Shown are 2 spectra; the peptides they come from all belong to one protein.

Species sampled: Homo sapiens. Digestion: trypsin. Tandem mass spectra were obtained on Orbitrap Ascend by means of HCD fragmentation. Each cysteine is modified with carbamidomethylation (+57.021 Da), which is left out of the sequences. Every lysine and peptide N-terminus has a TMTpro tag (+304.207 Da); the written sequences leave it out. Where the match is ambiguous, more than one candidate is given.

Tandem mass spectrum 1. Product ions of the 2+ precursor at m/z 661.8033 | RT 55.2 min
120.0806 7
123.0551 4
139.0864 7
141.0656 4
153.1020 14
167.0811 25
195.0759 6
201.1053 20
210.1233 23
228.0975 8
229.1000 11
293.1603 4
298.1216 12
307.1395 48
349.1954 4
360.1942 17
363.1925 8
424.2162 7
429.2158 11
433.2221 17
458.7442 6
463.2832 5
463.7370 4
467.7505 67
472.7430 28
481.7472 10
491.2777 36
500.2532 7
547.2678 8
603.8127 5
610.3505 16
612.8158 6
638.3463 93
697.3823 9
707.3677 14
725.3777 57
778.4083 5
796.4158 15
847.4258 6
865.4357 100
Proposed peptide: GEFSAS[+79.9663]PML - 0.99
Labelled peaks:
b6-H3PO4 865.4357
b3 638.3463
b4 725.3777
b2 491.2777
internal-PM-CO 201.1053
y3 360.1942
a3 610.3505
b5 796.4158
b4-H2O 707.3677
y4-H3PO4 429.2158
internal-PM 229.1000
a4 697.3823
y5-H3PO4 500.2532
Imm-F 120.0806
parent-H3PO4++ 612.8158
a2 463.2832
b5-H2O 778.4083

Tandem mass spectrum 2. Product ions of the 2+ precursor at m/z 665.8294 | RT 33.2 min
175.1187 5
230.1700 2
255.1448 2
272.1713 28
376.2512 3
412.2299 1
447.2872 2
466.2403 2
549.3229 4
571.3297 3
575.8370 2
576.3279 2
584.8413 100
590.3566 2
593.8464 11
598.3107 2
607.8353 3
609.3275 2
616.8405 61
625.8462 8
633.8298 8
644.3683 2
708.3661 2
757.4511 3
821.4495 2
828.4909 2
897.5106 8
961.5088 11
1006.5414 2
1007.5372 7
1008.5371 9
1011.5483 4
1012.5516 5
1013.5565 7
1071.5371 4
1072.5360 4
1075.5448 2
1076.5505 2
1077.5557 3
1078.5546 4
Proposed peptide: AAM[+15.9949]NLAS[+79.9663]PR - 0.99
Labelled peaks:
parent-H3PO4++ 616.8405
y2 272.1713
b7-H3PO4 961.5088
parent-CH4SO++ 633.8298
y1 175.1187
b1 376.2512
b5-CH4SO 757.4511
b2 447.2872
b4-CH4SO 644.3683
b4 708.3661
b5 821.4495
y2-NH3 255.1448
b6-CH4SO 828.4909
y4-H3PO4 412.2299

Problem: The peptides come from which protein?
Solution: Serine/arginine repetitive matrix protein 2 (SRRM2, Q9UQ35).